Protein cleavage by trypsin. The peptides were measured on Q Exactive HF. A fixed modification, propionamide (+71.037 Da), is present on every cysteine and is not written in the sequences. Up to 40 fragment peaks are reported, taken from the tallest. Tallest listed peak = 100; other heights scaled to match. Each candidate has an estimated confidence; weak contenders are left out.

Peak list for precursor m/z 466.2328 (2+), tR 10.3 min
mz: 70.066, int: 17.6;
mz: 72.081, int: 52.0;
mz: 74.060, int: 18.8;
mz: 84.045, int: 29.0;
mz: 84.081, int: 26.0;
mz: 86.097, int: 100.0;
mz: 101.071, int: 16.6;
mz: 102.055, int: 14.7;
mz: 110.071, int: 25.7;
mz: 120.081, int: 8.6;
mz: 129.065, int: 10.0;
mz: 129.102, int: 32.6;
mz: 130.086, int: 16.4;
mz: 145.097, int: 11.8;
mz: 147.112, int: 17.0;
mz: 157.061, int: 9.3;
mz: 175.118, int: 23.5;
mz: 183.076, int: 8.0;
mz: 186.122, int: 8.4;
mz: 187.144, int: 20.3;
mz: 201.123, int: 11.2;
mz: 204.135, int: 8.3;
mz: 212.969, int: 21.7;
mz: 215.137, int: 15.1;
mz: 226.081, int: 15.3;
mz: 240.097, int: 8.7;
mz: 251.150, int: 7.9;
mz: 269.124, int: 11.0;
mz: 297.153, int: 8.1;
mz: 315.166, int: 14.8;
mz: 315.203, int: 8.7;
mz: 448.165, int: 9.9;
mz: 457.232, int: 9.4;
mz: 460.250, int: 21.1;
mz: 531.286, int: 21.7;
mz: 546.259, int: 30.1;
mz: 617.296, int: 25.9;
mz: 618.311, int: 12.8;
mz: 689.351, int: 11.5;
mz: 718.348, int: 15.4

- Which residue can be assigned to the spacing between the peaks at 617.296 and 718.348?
  The gap amounts to 101.052; the matching residue is threonine (T) at residue mass 101.048.

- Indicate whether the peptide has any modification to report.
  No, nothing to report.

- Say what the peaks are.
  y1 +R 175.118; y5 546.259; y6 +A 617.296; y7 +T 718.348; b4 315.166; b6 +AA 457.232; b4-H2O 297.153; a3 186.122; imm. V 72.081; imm. T 74.060; imm. E-H2O 84.045; imm. E 102.055

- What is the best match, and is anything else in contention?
  GGVTAAEGNR
Confidence: 0.99